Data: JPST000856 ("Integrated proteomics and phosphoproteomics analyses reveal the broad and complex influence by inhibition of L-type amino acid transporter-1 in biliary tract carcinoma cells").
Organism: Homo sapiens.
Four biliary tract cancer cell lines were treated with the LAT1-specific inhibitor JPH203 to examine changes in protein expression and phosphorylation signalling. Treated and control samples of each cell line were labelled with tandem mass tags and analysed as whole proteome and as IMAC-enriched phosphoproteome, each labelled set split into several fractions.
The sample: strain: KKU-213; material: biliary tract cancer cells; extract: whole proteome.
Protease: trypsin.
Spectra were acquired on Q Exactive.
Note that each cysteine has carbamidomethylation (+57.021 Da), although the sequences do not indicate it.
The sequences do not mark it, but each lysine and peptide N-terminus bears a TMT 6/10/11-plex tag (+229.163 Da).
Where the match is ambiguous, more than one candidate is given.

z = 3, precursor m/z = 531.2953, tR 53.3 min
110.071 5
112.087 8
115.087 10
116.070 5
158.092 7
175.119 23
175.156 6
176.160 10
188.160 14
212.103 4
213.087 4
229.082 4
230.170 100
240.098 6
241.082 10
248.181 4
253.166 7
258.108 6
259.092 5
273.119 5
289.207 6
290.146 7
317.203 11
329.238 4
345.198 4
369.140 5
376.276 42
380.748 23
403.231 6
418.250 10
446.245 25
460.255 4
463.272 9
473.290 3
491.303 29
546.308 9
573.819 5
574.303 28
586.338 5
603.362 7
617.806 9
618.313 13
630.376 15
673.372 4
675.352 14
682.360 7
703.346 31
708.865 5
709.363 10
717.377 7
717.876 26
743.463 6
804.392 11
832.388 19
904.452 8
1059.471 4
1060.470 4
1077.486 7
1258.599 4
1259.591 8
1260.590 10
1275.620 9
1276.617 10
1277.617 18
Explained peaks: 376.276 [y1 +K], 491.303 [y2 +D], 380.748 [y4++ +LR], 573.819 [y7++ +QEE], 317.203 [b1 +S], 446.245 [b2 +E], 574.303 [b3 +Q], 703.346 [b4 +E], 832.388 [b5 +E], 473.290 [y2-H2O], 630.376 [y3-NH3], 743.463 [y4-NH3], 289.207 [a1], 418.250 [a2], 546.308 [a3], 675.352 [a4], 804.392 [a5], 112.087 [imm(R-NH3)], 230.170 [tag ion]
Putative peptide: SEQEELRDK
Assignment confidence: secure, 99%
Molecular formula: C61[13C]8H116N16[15N]2O24
Monoisotopic mass: 1590.8619 Da
Share of listed intensity explained: 53%
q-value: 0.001
Source protein: Protein KRI1 homolog (KRI1, Q8N9T8)
Species: Homo sapiens
Precursor neutral mass: 1590.864 Da
Order not shown by the fragments: L6-R7